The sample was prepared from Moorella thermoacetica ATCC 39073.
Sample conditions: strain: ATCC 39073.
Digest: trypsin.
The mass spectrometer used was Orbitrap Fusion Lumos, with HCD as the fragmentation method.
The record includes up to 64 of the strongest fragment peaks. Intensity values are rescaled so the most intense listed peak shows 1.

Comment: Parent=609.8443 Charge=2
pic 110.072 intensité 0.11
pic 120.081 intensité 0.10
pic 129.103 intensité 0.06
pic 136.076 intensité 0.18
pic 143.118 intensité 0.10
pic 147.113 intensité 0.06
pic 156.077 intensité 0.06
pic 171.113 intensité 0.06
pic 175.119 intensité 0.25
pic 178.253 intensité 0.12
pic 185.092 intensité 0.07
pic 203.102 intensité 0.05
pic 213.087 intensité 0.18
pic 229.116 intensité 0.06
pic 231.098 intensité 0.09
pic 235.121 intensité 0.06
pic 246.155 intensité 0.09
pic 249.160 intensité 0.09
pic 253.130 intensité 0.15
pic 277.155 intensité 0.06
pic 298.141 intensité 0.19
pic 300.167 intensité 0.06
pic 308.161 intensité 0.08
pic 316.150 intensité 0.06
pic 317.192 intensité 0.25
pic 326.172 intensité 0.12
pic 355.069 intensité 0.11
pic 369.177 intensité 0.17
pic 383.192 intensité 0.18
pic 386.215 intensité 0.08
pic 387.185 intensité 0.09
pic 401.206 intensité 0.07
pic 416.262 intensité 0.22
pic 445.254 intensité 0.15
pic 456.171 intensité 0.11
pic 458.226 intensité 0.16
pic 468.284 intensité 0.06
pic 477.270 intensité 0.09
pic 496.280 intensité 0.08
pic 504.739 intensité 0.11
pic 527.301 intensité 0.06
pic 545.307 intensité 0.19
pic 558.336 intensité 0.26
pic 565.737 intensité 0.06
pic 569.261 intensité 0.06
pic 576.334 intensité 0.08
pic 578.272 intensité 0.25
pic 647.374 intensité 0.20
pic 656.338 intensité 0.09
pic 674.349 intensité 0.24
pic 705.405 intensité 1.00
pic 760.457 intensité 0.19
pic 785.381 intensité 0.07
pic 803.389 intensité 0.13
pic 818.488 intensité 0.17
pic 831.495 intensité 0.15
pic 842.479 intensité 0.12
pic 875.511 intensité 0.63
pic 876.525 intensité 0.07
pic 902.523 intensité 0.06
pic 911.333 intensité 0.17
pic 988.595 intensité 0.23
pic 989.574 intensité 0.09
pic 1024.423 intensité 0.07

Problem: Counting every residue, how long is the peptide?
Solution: Residue count: 11.

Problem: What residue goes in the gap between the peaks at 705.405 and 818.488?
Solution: They sit 113.083 apart, and that matches leucine or isoleucine (L/I) (residue mass 113.084).

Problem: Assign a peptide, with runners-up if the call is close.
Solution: ETLGIFIQAAR
Assignment confidence: almost certain, 99%

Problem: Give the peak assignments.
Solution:
175.119 y1 +R
246.155 y2 +A
317.192 y3 +A
445.254 y4 +Q
558.336 y5 +I
705.405 y6 +F
818.488 y7 +I
875.511 y8 +G
988.595 y9 +L
231.098 b2 +ET
401.206 b4 +LG
300.167 y3-17
213.087 b2-18
326.172 b3-18
383.192 b4-18
496.280 b5-18
203.102 a2
143.118 internal LG-28
171.113 internal LG
120.081 Imm-F

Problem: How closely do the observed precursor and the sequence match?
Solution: The calculated value is m/z 609.8457, and the resulting error is -2.3 ppm.

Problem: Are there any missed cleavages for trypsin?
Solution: Missed cleavages: none.

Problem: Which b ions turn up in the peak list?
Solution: b2 and b4.